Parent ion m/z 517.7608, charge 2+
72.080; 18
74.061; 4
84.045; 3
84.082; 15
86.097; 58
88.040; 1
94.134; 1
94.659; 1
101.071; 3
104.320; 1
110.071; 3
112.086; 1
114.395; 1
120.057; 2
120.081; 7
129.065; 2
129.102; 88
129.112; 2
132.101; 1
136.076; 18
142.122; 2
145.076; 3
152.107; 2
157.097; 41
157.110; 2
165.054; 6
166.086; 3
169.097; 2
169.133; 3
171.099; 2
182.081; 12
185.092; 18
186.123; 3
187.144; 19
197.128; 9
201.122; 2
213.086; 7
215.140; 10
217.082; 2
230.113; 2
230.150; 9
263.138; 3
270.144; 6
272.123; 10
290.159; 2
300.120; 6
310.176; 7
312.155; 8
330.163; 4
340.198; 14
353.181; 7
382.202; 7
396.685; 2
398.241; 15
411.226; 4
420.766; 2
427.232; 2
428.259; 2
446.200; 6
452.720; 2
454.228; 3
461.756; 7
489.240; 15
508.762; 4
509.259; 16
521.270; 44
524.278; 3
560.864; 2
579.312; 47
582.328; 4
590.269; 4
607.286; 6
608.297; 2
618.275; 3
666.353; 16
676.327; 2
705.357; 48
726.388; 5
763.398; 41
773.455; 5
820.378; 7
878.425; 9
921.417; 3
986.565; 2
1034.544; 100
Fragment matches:
129.10: a(2)+
579.31: y(5)+
157.10: b(2)+
763.40: y(7)+
72.08: V immonium
136.08: Y immonium
398.24: internal PATK
84.08: K-NH3 immonium
182.08: y(1)+
272.12: b(3)+
878.43: y(8)+
312.16: internal VDP
310.18: y(2)+
382.20: y(7)++
353.18: internal PSPA
270.14: internal PAT
300.12: internal DPS
74.06: T immonium
508.76: prec-H2O++
411.23: y(3)+
582.33: internal PSPATK
454.23: internal PSPAT
290.16: y(5)++
88.04: D immonium
Candidates:
  GVDPSPATKY | 99%
Modified residues: none
Chemical formula: C46H71N11O16
Calculated monoisotopic mass: 1033.5080 Da
Error: -0.9 ppm
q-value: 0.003
From protein: SNF-related serine/threonine-protein kinase (SNRK, Q9NRH2)
Location: 271-280
Measured neutral mass: 1033.507 Da
Order not fixed by the main ion series: G1-V2, P4-S5, P6-A7

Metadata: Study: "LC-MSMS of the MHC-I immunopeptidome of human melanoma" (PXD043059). Source species: Homo sapiens. The sample: extract: MHC class I immunoprecipitated peptides. No protease digestion was performed before the peptides were measured. Data were collected on orbitrap.